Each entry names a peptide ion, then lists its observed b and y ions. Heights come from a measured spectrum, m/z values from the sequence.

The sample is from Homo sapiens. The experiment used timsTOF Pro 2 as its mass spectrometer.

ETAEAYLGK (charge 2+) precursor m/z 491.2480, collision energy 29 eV
317.218: 21% [y3]
480.282: 72% [y4]
551.319: 32% [y5]
680.361: 20% [y6]
751.398: 100% [y7]
852.446: 30% [y8]

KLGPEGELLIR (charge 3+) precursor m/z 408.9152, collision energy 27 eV
288.203: 59% [y2]
396.261: 48% [b4]
401.287: 79% [y3]
514.371: 43% [y4]
582.325: 33% [b6]
643.414: 100% [y5]
700.435: 45% [y6]
711.367: 68% [b7]
926.531: 67% [y8]
937.535: 73% [b9]

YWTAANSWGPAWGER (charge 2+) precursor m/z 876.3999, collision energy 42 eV
350.150: 63% [b2]
361.183: 62% [y3]
451.198: 27% [b3]
522.235: 93% [b4]
547.262: 35% [y4]
593.272: 28% [b5]
707.315: 30% [b6]
715.352: 71% [y6]
772.374: 100% [y7]
794.347: 46% [b7]
958.453: 55% [y8]
980.426: 21% [b8]
1037.448: 4% [b9]
1045.485: 40% [y9]
1159.528: 45% [y10]
1205.537: 5% [b11]
1230.565: 30% [y11]
1301.602: 24% [y12]
1402.650: 35% [y13]

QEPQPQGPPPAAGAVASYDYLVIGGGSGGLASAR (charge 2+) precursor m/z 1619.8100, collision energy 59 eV
483.220: 100% [b4]
580.273: 10% [b5]
631.352: 75% [y7]
718.384: 24% [y8]
832.427: 84% [y10]
862.405: 10% [b8]
889.449: 89% [y11]
1002.533: 10% [y12]
1101.601: 26% [y13]
1198.585: 68% [b12]
1377.749: 10% [y15]
1655.839: 10% [y17]

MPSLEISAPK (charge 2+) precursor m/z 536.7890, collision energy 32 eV
244.166: 58% [y2]
315.203: 43% [y3]
316.133: 39% [b3]
402.235: 75% [y4]
429.217: 43% [b4]
515.319: 29% [y5]
558.259: 40% [b5]
644.361: 54% [y6]
671.343: 56% [b6]
757.445: 59% [y7]
758.375: 41% [b7]
829.412: 27% [b8]
844.477: 100% [y8]
941.530: 98% [y9]

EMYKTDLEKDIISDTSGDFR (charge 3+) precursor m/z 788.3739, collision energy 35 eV
261.090: 54% [b2]
322.187: 76% [y2]
437.214: 47% [y3]
494.236: 38% [y4]
569.776: 48% [b9 2+]
581.268: 67% [y5]
627.290: 47% [b10 2+]
677.336: 43% [y12 2+]
682.315: 46% [y6]
683.832: 58% [b11 2+]
740.374: 32% [b12 2+]
741.857: 42% [y13 2+]
768.323: 15% [b6]
783.890: 33% [b13 2+]
797.342: 38% [y7]
841.403: 32% [b14 2+]
855.913: 100% [y15 2+]
881.407: 33% [b7]
884.374: 74% [y8]
891.927: 41% [b15 2+]
906.437: 53% [y16 2+]
935.443: 29% [b16 2+]
970.484: 43% [y17 2+]
997.458: 75% [y9]
1010.450: 26% [b8]
1021.467: 86% [b18 2+]
1052.016: 34% [y18 2+]
1110.543: 40% [y10]
1225.570: 44% [y11]
1253.572: 18% [b10]
1366.656: 32% [b11]

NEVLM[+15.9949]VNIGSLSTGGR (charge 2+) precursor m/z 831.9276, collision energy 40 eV
244.093: 100% [b2]
289.162: 72% [y3]
343.161: 62% [b3]
390.210: 78% [y4]
456.245: 64% [b4]
477.242: 25% [y5]
590.326: 47% [y6]
603.281: 38% [b5]
677.358: 34% [y7]
702.349: 71% [b6]
734.379: 64% [y8]
816.392: 85% [b7]
847.463: 47% [y9]
929.476: 54% [b8]
961.506: 64% [y10]
986.498: 42% [b9]
1060.575: 49% [y11]
1073.530: 53% [b10]
1207.610: 35% [y12]
1320.694: 54% [y13]
1488.736: 7% [b15]

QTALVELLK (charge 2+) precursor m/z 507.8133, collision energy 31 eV
230.114: 2% [b2]
260.197: 15% [y2]
301.151: 3% [b3]
373.281: 7% [y3]
414.235: 8% [b4]
502.324: 8% [y4]
513.303: 3% [b5]
601.392: 100% [y5]
642.346: 6% [b6]
714.476: 49% [y6]
755.430: 3% [b7]
785.513: 63% [y7]
868.514: 2% [b8]
886.561: 23% [y8]

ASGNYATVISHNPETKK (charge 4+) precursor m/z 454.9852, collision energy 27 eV
470.746: 89% [y8 2+]
493.204: 100% [b5]
505.298: 99% [y4]
527.288: 95% [y9 2+]
602.351: 64% [y5]
665.289: 36% [b7]
716.394: 44% [y6]
853.453: 57% [y7]
940.485: 39% [y8]
1101.532: 60% [b11]

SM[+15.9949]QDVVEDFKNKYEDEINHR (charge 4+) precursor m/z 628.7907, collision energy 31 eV
235.075: 100% [b2]
363.133: 78% [b3]
426.221: 45% [y3]
456.712: 79% [y7 2+]
539.305: 55% [y4]
577.229: 95% [b5]
719.338: 84% [b12 2+]
723.360: 78% [y11 2+]
854.408: 7% [y13 2+]
912.417: 44% [y7]
918.929: 62% [y14 2+]
920.367: 46% [b8]
968.463: 54% [y15 2+]
1075.480: 43% [y8]
1100.989: 48% [b18 2+]
1203.575: 55% [y9]
1445.713: 38% [y11]
1592.782: 7% [y12]

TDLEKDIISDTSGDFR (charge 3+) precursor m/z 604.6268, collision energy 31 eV
217.082: 5% [b2]
322.187: 9% [y2]
330.166: 10% [b3]
341.661: 10% [y6 2+]
408.211: 7% [b7 2+]
437.214: 1% [y3]
442.691: 15% [y8 2+]
459.209: 11% [b4]
464.753: 7% [b8 2+]
494.236: 32% [y4]
499.233: 10% [y9 2+]
508.269: 12% [b9 2+]
565.782: 17% [b10 2+]
581.268: 57% [y5]
587.304: 8% [b5]
616.306: 13% [b11 2+]
659.822: 7% [b12 2+]
677.336: 9% [y12 2+]
682.315: 52% [y6]
688.333: 4% [b13 2+]
702.330: 53% [b6]
741.857: 4% [y13 2+]
797.342: 16% [y7]
798.399: 16% [y14 2+]
815.415: 57% [b7]
855.913: 19% [y15 2+]
884.374: 100% [y8]
928.499: 16% [b8]
997.458: 13% [y9]
1015.531: 2% [b9]
1110.543: 6% [y10]
1130.558: 8% [b10]
1225.570: 1% [y11]
1231.605: 5% [b11]
1353.664: 2% [y12]